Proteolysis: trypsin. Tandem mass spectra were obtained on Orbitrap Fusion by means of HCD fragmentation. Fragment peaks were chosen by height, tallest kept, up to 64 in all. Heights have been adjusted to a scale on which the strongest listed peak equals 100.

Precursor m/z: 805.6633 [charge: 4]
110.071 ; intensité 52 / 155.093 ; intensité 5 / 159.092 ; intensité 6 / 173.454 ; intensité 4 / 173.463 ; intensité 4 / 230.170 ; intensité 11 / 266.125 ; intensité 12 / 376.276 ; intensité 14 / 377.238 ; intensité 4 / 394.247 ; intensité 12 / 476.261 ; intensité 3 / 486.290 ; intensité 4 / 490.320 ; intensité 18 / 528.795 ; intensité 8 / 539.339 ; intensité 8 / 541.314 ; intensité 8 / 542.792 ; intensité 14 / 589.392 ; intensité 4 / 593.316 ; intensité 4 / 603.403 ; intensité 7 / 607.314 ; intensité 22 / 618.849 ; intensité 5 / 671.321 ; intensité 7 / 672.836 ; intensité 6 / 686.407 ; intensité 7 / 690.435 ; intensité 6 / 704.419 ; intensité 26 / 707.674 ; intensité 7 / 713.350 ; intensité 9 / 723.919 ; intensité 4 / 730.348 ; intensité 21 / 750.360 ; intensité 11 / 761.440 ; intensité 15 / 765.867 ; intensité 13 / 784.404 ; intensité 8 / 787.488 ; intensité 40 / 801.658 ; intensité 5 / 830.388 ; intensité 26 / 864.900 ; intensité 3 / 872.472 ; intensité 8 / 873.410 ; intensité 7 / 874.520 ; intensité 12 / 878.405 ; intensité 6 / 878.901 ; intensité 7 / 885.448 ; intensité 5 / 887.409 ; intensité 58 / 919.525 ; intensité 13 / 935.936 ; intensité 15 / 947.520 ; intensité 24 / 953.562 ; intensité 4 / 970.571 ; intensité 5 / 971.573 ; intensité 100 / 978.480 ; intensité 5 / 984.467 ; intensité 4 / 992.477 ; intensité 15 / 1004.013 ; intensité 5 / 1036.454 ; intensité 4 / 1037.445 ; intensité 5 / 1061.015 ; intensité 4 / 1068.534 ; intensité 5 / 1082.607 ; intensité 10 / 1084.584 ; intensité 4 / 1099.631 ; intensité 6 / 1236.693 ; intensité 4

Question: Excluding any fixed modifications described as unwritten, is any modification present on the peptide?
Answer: The answer is yes: a TMT 6/10/11-plex tag on the N-terminus and a TMT 6/10/11-plex tag on K24.

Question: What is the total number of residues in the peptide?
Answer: Number of residues: 24.

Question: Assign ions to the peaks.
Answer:
- 110.071: imm H
- 159.092: imm W
- 230.170: whole tag
- 266.125: int HQ
- 376.276: y1+
- 377.238: b1+
- 394.247: y5++
- 476.261: int PLHQ
- 486.290: y7++
- 490.320: b2+
- 541.314: y8-H2O++
- 542.792: b7++
- 589.392: b3+
- 603.403: y3+
- 607.314: b8++
- 618.849: y9++
- 672.836: b9++
- 686.407: b4-H2O+
- 690.435: y4+
- 704.419: b4+
- 707.674: b16+++
- 723.919: y11++
- 730.348: b10++
- 750.360: b17+++
- 761.440: b5+
- 765.867: b11++
- 787.488: y5+
- 830.388: b12++
- 872.472: y14-NH3++
- 874.520: y6+
- 878.405: b13-H2O++
- 878.901: b13-NH3++
- 887.409: b13++
- 919.525: a6+
- 935.936: b14++
- 947.520: b6+
- 953.562: y7-H2O+
- 971.573: y7+
- 992.477: b15++
- 1004.013: y16++
- 1061.015: b16++
- 1068.534: y17++
- 1082.607: y8-NH3+
- 1084.584: b7+
- 1099.631: y8+
- 1236.693: y9+

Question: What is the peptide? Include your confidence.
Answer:
1) (tmt)-FIVDGWHEMDAENPLHQPSPSLNK(tmt)	0.99

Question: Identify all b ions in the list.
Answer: b1, b2, b3, b4, b5, b6, b7, b8, b9, b10, b11, b12, b13, b14, b15, b16 and b17.

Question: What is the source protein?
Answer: Hydroxyacyl-coenzyme A dehydrogenase, mitochondrial (HADH, Q16836), residues 272 to 295.